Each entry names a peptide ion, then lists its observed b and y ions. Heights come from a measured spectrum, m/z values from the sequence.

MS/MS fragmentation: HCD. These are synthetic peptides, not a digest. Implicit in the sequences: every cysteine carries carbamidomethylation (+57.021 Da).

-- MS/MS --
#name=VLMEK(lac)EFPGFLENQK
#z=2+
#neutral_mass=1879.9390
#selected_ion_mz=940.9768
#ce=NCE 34
#mz,norm. int.,Ion
147.113,6,y1
213.160,40,b2
275.171,5,y2
344.200,6,b3
389.214,24,y3
473.243,3,b4
518.257,17,y4
631.341,14,y5
778.409,6,y6
835.431,13,y7
932.484,100,y8
1079.552,27,y9
1208.595,11,y10
1408.711,11,y11

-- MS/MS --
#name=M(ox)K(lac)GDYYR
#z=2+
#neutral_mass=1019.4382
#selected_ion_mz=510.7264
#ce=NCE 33
#mz,norm. int.,Ion
175.119,18,y1
337.151,1,y5^2
338.182,16,y2
348.159,6,b2
405.180,2,b3
437.209,6,y6^2
501.246,35,y3
520.207,2,b4
616.273,23,y4
673.294,100,y5
683.271,2,b5
873.410,20,y6

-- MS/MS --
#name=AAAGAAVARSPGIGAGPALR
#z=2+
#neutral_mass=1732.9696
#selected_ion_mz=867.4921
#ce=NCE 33
#mz,norm. int.,Ion
143.081,7,b2
175.119,90,y1
214.119,24,b3
271.140,10,b4
288.203,8,y2
342.177,7,b5
641.373,100,y7
754.457,69,y8
923.506,9,b11
1321.770,8,y14

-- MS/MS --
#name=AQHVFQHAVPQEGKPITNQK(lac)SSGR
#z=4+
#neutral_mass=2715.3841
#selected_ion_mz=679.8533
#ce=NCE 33
#mz,norm. int.,Ion
175.119,7,y1
200.103,9,b2
232.140,2,y2
319.172,4,y3
337.162,20,b3
406.204,20,y4
424.712,57,b7^2
424.715,57,y7^2
436.230,11,b4
460.230,88,b8^2
477.237,3,b13^3
509.764,21,b9^2
566.964,30,y15^3
580.307,13,y10^2
583.299,15,b5
599.987,3,y16^3
606.321,14,y5
644.354,5,y11^2
672.865,5,y12^2
711.357,15,b6
734.379,9,y6
737.386,15,y13^2
801.416,7,y14^2
839.770,9,y22^3
848.416,20,b7
848.422,20,y7
849.942,99,y15^2
899.476,6,y16^2
919.453,17,b8
934.992,5,b17^2
934.995,5,y17^2
949.470,24,y8
1003.524,6,y18^2
1018.522,21,b9
1062.554,5,y9
1159.607,100,y10
1287.702,3,y11
1344.723,8,y12
1473.766,8,y13

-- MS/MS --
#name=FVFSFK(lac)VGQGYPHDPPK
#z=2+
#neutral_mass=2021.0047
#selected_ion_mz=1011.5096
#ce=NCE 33
#mz,norm. int.,Ion
147.113,12,y1
244.166,26,y2
247.144,26,b2
341.218,100,y3
394.213,6,b3
456.245,4,y4
481.245,6,b4
690.357,36,y6
828.429,5,b6
853.420,4,y7
910.442,14,y8
1095.522,55,y10
1194.590,31,y11
1394.706,17,y12
1541.775,8,y13

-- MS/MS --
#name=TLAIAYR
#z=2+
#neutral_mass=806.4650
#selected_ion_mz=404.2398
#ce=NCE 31
#mz,norm. int.,Ion
175.119,14,y1
215.139,27,b2
261.655,1,y4^2
286.176,6,b3
338.182,2,y2
409.219,16,y3
522.303,23,y4
593.341,100,y5
633.361,1,b6
706.425,4,y6

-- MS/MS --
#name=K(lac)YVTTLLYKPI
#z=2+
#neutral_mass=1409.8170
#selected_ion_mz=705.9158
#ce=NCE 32
#mz,norm. int.,Ion
132.102,1,y1
229.155,100,y2
357.250,15,y3
364.187,24,b2
373.744,1,y6^2
424.268,1,y7^2
463.255,15,b3
520.313,1,y4
591.842,3,b9^2
633.397,2,y5
665.350,3,b5
746.481,2,y6
778.435,1,b6
847.529,5,y7
891.519,3,b7
948.576,9,y8
1047.645,5,y9
1054.582,1,b8
1182.677,1,b9
1210.708,2,y10

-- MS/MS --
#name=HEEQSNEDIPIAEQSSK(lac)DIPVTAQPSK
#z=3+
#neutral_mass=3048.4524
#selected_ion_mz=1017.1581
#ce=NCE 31
#mz,norm. int.,Ion
147.113,5,y1
234.145,7,y2
267.109,1,b2
331.198,58,y3
396.151,7,b3
414.235,2,y8^2
427.667,1,b7^2
459.256,14,y4
485.181,4,b8^2
524.210,5,b4
530.293,6,y5
541.723,1,b9^2
590.249,9,b10^2
611.242,2,b5
631.341,25,y6
682.310,5,b12^2
725.285,8,b6
730.409,1,y7
779.410,1,y14^2
810.860,1,b14^2
827.462,90,y8
854.328,11,b7
854.376,1,b15^2
897.892,2,b16^2
940.546,12,y9
969.354,18,b8
984.518,18,y18^2
997.951,1,b17^2
1055.464,10,b18^2
1055.573,28,y10
1082.438,100,b9
1112.006,4,b19^2
1179.491,3,b10
1255.689,9,y11
1260.590,1,b22^2
1292.575,15,b11
1342.721,10,y12
1363.612,4,b12
1429.753,8,y13
1492.655,3,b13
1620.714,4,b14
1686.854,1,y15
1707.746,1,b15
1757.892,2,y16

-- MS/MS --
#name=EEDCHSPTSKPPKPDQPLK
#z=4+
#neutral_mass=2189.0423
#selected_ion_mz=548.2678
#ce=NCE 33
#mz,norm. int.,Ion
147.113,23,y1
259.092,3,b2
260.197,4,y2
340.534,6,y9^3
349.198,25,y6^2
357.250,18,y3
412.243,1,y11^3
413.245,2,y7^2
461.771,10,y8^2
478.277,6,y13^3
485.308,11,y4
507.287,2,y14^3
510.298,100,y9^2
552.974,5,y15^3
569.254,1,b15^3
574.345,4,y10^2
600.335,9,y5
606.317,4,y16^3
617.861,7,y11^2
644.660,10,y17^3
668.385,7,y12^2
671.209,2,b5
683.291,1,b12^2
687.674,4,y18^3
697.388,49,y6
716.912,15,y13^2
758.241,3,b6
760.428,7,y14^2
795.865,1,b14^2
825.483,5,y7
828.957,2,y15^2
853.378,1,b15^2
917.407,1,b16^2
922.536,19,y8
956.341,1,b8
1019.588,28,y9
1234.715,1,y11

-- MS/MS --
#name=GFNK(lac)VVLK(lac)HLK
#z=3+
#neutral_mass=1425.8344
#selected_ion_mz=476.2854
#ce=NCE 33
#mz,norm. int.,Ion
147.113,34,y1
205.097,31,b2
260.197,21,y2
319.140,5,b3
355.732,11,y5^2
397.256,60,y3
405.266,15,y6^2
454.800,9,y7^2
519.256,22,b4
554.858,15,y8^2
597.372,64,y4
611.880,12,y9^2
618.325,7,b5
710.456,93,y5
717.393,3,b6
809.524,100,y6
908.593,71,y7

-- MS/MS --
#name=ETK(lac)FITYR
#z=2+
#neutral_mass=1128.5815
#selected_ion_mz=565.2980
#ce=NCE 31
#mz,norm. int.,Ion
175.119,25,y1
231.098,5,b2
276.661,1,y4^2
338.182,16,y2
350.195,1,y5^2
431.214,9,b3
439.230,79,y3
450.253,11,y6^2
478.242,1,b7^2
500.777,3,y7^2
552.314,67,y4
578.282,1,b4
699.382,100,y5
899.499,23,y6
1000.546,1,y7

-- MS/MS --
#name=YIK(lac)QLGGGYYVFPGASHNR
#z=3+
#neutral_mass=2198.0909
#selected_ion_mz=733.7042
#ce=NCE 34
#mz,norm. int.,Ion
175.119,12,y1
277.155,3,b2
289.162,3,y2
321.159,2,y6^2
369.686,31,y7^2
416.732,2,b7^2
426.221,2,y3
443.220,3,y8^2
445.243,1,b8^2
477.271,10,b3
513.253,8,y4
584.290,4,y5
605.329,5,b4
641.311,18,y6
718.413,4,b5
738.364,100,y7
832.456,1,b7
885.433,39,y8
887.446,5,b16^2
889.478,10,b8
984.501,13,y9
1052.541,11,b9
1147.564,8,y10
1215.604,5,b10
1310.628,2,y11
1367.649,2,y12
1424.671,1,y13
1481.692,4,y14
1594.776,2,y15